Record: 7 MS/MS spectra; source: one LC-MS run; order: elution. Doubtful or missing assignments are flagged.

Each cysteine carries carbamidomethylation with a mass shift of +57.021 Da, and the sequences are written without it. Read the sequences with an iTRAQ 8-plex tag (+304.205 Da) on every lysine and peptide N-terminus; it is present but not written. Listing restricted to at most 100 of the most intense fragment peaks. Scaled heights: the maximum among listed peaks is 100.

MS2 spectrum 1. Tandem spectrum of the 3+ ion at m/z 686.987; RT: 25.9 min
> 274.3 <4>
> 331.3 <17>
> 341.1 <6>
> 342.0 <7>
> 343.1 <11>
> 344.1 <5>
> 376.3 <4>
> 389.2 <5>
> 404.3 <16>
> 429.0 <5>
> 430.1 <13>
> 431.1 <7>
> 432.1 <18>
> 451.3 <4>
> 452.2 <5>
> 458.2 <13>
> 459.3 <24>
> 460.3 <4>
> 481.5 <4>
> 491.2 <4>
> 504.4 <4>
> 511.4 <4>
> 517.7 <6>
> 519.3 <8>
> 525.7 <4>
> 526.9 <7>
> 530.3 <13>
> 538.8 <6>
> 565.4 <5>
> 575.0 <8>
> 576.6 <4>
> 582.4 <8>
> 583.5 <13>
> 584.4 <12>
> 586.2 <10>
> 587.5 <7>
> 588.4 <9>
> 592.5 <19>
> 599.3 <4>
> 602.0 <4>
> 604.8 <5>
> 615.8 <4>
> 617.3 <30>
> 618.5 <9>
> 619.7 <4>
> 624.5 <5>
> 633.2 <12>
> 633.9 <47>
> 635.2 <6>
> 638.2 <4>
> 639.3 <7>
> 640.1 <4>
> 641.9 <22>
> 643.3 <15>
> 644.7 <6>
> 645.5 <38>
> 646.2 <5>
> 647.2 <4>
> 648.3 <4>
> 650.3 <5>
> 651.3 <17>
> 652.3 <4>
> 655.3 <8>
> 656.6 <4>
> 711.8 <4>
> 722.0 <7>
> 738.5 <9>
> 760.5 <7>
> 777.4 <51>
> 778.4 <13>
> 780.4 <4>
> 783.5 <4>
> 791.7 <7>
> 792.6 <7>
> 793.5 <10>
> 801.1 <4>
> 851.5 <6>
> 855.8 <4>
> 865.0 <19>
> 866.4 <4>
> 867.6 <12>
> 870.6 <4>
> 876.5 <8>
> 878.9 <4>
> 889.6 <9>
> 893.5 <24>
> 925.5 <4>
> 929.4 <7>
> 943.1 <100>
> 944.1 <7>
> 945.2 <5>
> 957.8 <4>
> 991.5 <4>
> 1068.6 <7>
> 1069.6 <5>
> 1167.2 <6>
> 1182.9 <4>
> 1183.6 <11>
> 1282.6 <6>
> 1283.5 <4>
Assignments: nothing assigned
Assignment: unidentified

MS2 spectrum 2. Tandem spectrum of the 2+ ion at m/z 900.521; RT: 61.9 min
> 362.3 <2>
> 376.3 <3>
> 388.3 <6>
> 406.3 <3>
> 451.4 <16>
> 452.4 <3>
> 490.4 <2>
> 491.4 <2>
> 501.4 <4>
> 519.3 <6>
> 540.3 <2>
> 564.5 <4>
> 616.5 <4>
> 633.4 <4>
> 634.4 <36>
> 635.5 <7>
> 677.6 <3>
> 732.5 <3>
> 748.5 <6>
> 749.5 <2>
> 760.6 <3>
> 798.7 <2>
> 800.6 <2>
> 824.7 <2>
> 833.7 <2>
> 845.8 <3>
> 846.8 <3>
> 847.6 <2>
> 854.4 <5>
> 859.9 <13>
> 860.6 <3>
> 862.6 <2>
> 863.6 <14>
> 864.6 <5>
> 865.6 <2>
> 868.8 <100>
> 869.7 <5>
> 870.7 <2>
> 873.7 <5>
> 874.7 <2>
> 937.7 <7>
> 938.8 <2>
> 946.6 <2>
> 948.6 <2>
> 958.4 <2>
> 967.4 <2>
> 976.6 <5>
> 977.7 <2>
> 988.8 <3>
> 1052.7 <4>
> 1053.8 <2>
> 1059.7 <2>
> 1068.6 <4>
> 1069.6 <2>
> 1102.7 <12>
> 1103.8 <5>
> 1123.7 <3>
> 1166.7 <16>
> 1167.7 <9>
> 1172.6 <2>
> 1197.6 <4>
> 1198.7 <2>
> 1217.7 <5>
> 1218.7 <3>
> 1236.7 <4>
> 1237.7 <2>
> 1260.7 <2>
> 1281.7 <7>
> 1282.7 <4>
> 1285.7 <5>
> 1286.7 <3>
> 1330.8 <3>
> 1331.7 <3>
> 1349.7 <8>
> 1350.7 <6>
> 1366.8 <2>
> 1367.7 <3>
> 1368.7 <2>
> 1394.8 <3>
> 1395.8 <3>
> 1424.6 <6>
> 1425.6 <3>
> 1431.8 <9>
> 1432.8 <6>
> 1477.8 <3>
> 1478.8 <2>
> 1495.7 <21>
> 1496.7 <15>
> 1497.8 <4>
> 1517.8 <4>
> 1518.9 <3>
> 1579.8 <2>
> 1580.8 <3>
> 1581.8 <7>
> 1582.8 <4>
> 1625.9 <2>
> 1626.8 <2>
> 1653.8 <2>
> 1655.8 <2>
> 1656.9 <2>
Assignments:
- 451.4: y1
- 564.5: y2
- 635.5: y3
- 732.5: y4
- 863.6: y5
- 1394.8: y9
- 406.3: b1
- 1068.6: b6
- 1236.7: b8
- 1349.7: b9
- 452.4: y1 13C
- 864.6: y5 13C
- 1069.6: b6 13C
- 1237.7: b8 13C
- 1350.7: b9 13C
- 1395.8: y9 13C
Assignment: TM(ox)ERVMPALK
Confidence in the match: 55%
Could also be: TMERVM(ox)PALK (confidence 15%)
The fragments leave the site open.

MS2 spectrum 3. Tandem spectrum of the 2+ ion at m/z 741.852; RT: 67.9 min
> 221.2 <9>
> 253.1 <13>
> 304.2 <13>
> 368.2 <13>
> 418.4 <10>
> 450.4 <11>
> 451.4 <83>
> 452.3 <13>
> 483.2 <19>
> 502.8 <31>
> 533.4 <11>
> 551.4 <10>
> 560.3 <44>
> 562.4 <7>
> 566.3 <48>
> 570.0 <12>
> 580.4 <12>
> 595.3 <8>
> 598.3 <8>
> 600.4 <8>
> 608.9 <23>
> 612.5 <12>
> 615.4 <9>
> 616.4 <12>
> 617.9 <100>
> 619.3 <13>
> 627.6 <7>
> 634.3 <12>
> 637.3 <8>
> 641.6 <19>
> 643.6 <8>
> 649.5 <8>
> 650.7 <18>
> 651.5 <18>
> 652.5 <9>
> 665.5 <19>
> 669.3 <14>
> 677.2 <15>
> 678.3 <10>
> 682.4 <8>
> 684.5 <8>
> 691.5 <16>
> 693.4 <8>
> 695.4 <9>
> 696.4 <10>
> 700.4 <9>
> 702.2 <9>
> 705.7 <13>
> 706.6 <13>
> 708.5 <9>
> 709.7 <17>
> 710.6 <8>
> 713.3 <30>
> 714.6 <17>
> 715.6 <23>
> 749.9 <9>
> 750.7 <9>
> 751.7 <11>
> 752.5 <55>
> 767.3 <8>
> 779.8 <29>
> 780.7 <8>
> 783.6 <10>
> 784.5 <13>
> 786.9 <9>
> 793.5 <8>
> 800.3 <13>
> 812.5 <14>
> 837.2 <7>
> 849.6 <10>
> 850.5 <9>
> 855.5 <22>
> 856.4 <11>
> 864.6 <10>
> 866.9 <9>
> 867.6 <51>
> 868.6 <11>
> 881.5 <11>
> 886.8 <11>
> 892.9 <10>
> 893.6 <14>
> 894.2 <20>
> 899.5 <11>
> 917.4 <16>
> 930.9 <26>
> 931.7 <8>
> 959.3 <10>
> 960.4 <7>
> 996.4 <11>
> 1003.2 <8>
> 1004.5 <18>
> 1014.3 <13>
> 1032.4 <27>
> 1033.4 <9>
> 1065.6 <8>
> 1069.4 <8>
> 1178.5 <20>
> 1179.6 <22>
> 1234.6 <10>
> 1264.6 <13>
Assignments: nothing assigned
Assignment: no peptide assigned

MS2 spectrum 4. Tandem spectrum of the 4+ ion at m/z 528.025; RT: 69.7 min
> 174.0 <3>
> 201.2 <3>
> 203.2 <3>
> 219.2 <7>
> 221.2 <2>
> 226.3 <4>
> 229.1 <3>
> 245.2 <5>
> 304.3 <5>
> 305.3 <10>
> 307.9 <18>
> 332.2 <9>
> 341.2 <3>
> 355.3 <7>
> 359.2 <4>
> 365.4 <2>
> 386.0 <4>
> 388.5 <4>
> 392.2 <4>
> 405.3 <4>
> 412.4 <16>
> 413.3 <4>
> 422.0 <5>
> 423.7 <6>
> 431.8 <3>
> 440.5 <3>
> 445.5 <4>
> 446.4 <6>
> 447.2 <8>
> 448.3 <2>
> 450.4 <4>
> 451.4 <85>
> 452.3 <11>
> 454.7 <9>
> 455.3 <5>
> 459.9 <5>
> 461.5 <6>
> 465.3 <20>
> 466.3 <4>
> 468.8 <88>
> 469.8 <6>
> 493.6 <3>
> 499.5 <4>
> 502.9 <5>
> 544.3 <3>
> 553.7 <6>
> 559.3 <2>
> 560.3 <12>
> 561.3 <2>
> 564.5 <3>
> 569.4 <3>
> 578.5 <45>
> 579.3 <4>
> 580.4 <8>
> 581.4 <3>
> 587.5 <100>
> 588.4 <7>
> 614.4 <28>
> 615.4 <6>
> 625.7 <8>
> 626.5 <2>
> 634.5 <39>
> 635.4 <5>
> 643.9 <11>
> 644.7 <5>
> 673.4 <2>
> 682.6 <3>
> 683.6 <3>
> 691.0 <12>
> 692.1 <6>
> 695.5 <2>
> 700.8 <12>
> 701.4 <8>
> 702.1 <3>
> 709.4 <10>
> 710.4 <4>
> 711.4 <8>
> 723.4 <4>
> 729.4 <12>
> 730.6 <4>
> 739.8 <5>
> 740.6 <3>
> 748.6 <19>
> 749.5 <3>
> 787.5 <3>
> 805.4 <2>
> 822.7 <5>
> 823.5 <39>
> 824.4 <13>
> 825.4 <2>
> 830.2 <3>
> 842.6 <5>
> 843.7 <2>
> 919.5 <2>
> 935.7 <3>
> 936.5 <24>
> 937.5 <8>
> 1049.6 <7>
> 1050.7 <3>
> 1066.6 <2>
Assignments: nothing assigned
Assignment: not identified

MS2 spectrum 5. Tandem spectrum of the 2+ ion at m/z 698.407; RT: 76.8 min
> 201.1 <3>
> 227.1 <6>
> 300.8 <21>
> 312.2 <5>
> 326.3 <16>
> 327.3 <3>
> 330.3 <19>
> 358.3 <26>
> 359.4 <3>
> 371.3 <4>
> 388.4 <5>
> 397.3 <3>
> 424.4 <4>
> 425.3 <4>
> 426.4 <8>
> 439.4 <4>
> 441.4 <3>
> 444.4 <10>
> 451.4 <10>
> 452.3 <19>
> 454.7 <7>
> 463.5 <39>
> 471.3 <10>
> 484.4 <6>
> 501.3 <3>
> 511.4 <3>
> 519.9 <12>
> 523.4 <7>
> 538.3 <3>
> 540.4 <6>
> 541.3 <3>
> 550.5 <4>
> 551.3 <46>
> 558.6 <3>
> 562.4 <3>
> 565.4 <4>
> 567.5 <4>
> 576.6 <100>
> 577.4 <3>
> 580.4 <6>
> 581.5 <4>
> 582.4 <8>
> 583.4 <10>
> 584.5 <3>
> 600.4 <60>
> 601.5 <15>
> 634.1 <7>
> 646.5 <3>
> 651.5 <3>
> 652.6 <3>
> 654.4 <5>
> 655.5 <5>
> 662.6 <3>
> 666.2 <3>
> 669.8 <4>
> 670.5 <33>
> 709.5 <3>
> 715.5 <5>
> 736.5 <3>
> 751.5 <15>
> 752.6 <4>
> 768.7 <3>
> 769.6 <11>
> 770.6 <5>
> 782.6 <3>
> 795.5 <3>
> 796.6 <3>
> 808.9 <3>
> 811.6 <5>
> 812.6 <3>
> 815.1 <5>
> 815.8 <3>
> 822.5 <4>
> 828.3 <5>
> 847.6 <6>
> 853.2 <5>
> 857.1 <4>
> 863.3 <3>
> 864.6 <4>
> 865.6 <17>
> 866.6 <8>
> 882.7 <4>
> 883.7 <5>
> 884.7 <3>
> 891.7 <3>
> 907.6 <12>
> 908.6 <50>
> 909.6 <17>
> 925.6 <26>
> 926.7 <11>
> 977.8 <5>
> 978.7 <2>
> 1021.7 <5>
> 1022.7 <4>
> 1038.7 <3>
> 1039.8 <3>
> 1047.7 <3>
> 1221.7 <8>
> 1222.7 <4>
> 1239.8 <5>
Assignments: nothing assigned
Assignment: no confident match

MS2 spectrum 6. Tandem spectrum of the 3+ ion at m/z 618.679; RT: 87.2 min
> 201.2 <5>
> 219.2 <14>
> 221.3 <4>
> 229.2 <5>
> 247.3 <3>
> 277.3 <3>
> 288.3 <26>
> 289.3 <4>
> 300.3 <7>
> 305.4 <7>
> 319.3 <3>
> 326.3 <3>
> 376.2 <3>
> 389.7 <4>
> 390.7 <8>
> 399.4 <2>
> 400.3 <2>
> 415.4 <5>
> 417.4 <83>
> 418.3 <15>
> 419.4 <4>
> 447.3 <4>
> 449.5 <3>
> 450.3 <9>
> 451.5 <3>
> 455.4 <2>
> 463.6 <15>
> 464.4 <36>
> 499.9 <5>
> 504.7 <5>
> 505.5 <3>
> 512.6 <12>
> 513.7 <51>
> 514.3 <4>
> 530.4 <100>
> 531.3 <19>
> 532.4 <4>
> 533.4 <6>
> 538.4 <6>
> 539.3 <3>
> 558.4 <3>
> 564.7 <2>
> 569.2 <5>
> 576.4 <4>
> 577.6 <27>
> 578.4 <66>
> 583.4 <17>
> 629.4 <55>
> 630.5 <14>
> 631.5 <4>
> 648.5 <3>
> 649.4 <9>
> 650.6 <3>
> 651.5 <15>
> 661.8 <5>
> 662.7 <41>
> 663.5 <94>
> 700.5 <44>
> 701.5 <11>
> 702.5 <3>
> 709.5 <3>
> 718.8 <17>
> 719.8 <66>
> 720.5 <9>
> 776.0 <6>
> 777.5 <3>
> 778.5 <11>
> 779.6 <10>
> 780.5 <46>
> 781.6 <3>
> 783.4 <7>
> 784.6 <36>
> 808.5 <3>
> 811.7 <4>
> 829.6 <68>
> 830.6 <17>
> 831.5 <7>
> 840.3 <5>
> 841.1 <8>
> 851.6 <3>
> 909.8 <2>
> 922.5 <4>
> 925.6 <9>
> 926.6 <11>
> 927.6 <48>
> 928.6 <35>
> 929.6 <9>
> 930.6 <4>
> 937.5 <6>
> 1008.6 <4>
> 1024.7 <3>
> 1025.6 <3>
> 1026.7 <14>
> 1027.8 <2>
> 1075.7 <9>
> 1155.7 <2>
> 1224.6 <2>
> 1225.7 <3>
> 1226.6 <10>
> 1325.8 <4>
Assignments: nothing assigned
Assignment: unknown

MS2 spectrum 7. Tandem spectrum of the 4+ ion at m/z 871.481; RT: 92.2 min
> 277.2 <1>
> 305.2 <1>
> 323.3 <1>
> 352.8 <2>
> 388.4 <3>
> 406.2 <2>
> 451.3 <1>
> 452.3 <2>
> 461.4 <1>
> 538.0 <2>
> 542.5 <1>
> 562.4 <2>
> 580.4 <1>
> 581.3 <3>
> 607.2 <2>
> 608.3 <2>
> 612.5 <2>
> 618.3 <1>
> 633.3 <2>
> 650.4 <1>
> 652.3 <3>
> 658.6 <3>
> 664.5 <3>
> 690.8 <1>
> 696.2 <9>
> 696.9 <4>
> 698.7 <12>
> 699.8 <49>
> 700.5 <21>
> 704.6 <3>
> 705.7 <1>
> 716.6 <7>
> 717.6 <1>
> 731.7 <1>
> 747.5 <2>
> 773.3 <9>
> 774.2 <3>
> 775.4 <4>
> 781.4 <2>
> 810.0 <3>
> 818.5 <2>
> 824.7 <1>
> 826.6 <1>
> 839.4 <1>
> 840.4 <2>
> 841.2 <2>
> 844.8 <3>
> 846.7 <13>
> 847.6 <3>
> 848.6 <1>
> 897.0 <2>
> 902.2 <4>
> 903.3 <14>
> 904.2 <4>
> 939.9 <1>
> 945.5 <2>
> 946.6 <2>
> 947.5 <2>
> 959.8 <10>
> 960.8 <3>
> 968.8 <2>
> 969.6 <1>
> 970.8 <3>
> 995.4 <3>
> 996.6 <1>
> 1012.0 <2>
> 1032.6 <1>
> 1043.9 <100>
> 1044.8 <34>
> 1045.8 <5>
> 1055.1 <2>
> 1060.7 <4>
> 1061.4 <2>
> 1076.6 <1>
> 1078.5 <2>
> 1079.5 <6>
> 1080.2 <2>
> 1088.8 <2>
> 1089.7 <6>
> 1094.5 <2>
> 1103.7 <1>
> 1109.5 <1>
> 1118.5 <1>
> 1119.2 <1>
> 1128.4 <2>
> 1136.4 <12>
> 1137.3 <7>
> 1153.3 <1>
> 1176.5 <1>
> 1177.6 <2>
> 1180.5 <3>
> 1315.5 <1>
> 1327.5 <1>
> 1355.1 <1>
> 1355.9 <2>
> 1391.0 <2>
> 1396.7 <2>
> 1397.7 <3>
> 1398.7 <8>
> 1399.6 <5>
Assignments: nothing assigned
Assignment: unidentified

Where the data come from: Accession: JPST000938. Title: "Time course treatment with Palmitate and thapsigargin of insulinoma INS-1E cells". Material from Rattus rattus was analysed. Sample details: material: INS-1E insulinoma cells; strain: INS-1E. Proteolysis: trypsin. Recorded with CID fragmentation (instrument: LTQ Orbitrap Velos). Low-resolution MS/MS; allow 0.5 m/z on fragment masses.